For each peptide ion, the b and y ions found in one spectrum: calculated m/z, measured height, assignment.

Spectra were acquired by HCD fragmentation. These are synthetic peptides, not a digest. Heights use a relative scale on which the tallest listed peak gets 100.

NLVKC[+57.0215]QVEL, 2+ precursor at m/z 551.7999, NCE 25
132.10,23 = y1 / 228.13,79 = b2 / 261.14,31 = y2 / 327.20,40 = b3
360.21,5 = y3 / 372.20,23 = b6²⁺ / 421.73,31 = b7²⁺ / 438.24,1 = y7²⁺
455.30,1 = b4 / 486.25,45 = b8²⁺ / 488.27,3 = y4 / 494.78,5 = y8²⁺
615.33,23 = b5 / 648.30,6 = y5 / 743.39,48 = b6 / 776.40,60 = y6
842.46,80 = b7 / 875.47,100 = y7 / 971.50,27 = b8 / 988.55,1 = y8

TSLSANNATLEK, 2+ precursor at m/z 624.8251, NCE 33
147.11,16 = y1 / 189.09,43 = b2 / 276.16,16 = y2 / 302.17,5 = b3
338.19,1 = y6²⁺ / 389.24,14 = y3 / 395.21,1 = y7²⁺ / 430.73,1 = y8²⁺
460.24,2 = b5 / 474.24,2 = y9²⁺ / 490.29,20 = y4 / 530.79,3 = y10²⁺
561.32,12 = y5 / 675.37,13 = y6 / 688.33,1 = b7 / 789.41,28 = y7
860.45,42 = y8 / 947.48,100 = y9 / 973.49,1 = b10 / 1060.56,23 = y10
1147.60,3 = y11

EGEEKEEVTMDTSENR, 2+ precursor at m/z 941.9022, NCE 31
175.12,15 = y1 / 289.16,22 = y2 / 316.11,5 = b3 / 418.20,6 = y3
445.16,7 = b4 / 505.24,9 = y4 / 573.25,8 = b5 / 606.28,57 = y5
702.29,24 = b6 / 719.83,38 = y12²⁺ / 721.31,28 = y6 / 784.35,33 = y13²⁺
831.34,26 = b7 / 852.35,29 = y7 / 877.38,33 = y15²⁺ / 930.41,32 = b8
953.40,100 = y8 / 1031.45,6 = b9 / 1052.47,57 = y9 / 1181.51,51 = y10
1277.52,19 = b11 / 1310.55,69 = y11 / 1438.65,9 = y12

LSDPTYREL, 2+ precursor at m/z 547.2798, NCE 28
132.10,1 = y1 / 201.12,17 = b2 / 261.14,1 = y2 / 316.15,13 = b3
341.18,2 = y5²⁺ / 389.71,53 = y6²⁺ / 413.20,1 = b4 / 417.25,4 = y3
447.22,14 = y7²⁺ / 481.73,2 = b8²⁺ / 490.74,1 = y8²⁺ / 514.25,1 = b5
580.31,10 = y4 / 677.31,1 = b6 / 681.36,15 = y5 / 778.41,100 = y6
833.42,1 = b7 / 893.44,37 = y7 / 962.46,4 = b8 / 980.47,28 = y8

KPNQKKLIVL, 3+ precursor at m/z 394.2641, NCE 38
132.10,100 = y1 / 226.15,12 = b2 / 231.17,14 = y2 / 298.68,4 = b5²⁺
340.20,5 = b3 / 362.73,13 = b6²⁺ / 419.27,25 = b7²⁺ / 468.26,31 = b4
475.81,8 = b8²⁺ / 525.35,2 = b9²⁺ / 596.35,32 = b5 / 724.45,10 = b6
837.53,8 = b7 / 950.61,1 = b8

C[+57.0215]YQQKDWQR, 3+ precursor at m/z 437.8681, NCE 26
175.12,60 = y1 / 303.18,32 = y2 / 324.10,16 = b2 / 366.69,22 = y5²⁺
452.16,14 = b3 / 489.26,79 = y3 / 494.75,44 = y7²⁺ / 576.28,95 = y8²⁺
604.28,100 = y4 / 732.38,17 = y5 / 860.44,10 = y6

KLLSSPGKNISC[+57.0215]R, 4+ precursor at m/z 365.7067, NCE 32
175.12,47 = y1 / 311.16,27 = y8³⁺ / 335.15,43 = y2 / 355.27,17 = b3
389.21,10 = y6²⁺ / 417.72,29 = y7²⁺ / 422.18,97 = y3 / 442.30,33 = b4
466.24,58 = y8²⁺ / 529.33,13 = b5 / 535.27,54 = y4 / 649.31,100 = y5
777.40,15 = y6 / 834.43,46 = y7

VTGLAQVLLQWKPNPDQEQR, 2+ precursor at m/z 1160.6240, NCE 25
175.12,6 = y1 / 303.18,10 = y2 / 442.27,4 = b5 / 560.28,34 = y4
570.32,9 = b6 / 669.39,12 = b7 / 669.40,12 = b12²⁺ / 772.36,19 = y6
782.48,13 = b8 / 875.97,3 = y14²⁺ / 886.40,3 = y7 / 895.56,11 = b9
939.99,7 = y15²⁺ / 975.51,6 = y16²⁺ / 983.45,100 = y8 / 1023.62,17 = b10
1060.57,6 = y18²⁺ / 1111.55,27 = y9 / 1209.70,21 = b11 / 1297.63,22 = y10
1337.79,12 = b12 / 1425.69,13 = y11 / 1538.77,11 = y12 / 1548.89,5 = b14
1651.86,7 = y13 / 1760.97,12 = b16

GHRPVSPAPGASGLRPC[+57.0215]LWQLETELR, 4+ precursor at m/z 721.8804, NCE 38
175.12,32 = y1 / 195.09,14 = b2 / 274.16,6 = b5²⁺ / 288.20,48 = y2
317.67,22 = b6²⁺ / 351.19,31 = b3 / 366.20,37 = b7²⁺ / 401.72,28 = b8²⁺
417.25,5 = y3 / 450.25,2 = b9²⁺ / 478.76,7 = b10²⁺ / 514.28,2 = b11²⁺
518.29,27 = y4 / 547.31,10 = b5 / 604.32,7 = b18³⁺ / 634.34,47 = b6
647.34,28 = y5 / 695.03,6 = y18³⁺ / 720.89,3 = b15²⁺ / 722.87,3 = y11²⁺
731.39,6 = b7 / 760.42,33 = y6 / 800.92,2 = y12²⁺ / 802.43,100 = b8
857.46,4 = y13²⁺ / 885.97,18 = y14²⁺ / 888.48,19 = y7 / 897.48,3 = y24³⁺
905.98,5 = b18²⁺ / 929.49,33 = y15²⁺ / 956.51,5 = b10 / 965.00,26 = y16²⁺
993.51,94 = y17²⁺ / 999.02,7 = b19²⁺ / 1042.04,97 = y18²⁺ / 1074.56,9 = y8
1077.56,7 = y19²⁺ / 1126.09,3 = y20²⁺ / 1187.64,3 = y9 / 1444.73,20 = y11

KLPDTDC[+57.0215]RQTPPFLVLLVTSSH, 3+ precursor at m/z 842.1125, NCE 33
156.08,100 = y1 / 242.19,15 = b2 / 243.11,22 = y2 / 330.14,17 = y3
431.19,28 = y4 / 530.26,18 = y5 / 643.34,16 = y6 / 655.38,14 = y12²⁺
670.34,3 = b6 / 756.43,10 = y7 / 778.88,5 = b13²⁺ / 835.42,8 = b14²⁺
855.49,5 = y8 / 884.96,7 = b15²⁺ / 928.00,5 = y16²⁺ / 941.50,7 = b16²⁺
968.58,4 = y9 / 998.04,3 = b17²⁺ / 1036.04,3 = y18²⁺ / 1142.08,14 = y20²⁺
1198.62,2 = y21²⁺ / 1212.70,2 = y11 / 1309.75,3 = y12

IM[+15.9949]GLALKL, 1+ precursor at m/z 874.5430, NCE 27
260.20,33 = y2 / 261.13,15 = b2 / 318.15,39 = b3 / 373.28,21 = y3
431.23,27 = b4 / 444.32,36 = y4 / 502.27,100 = b5 / 557.40,9 = y5
614.42,34 = y6 / 615.35,54 = b6 / 743.45,32 = b7 / 761.46,25 = y7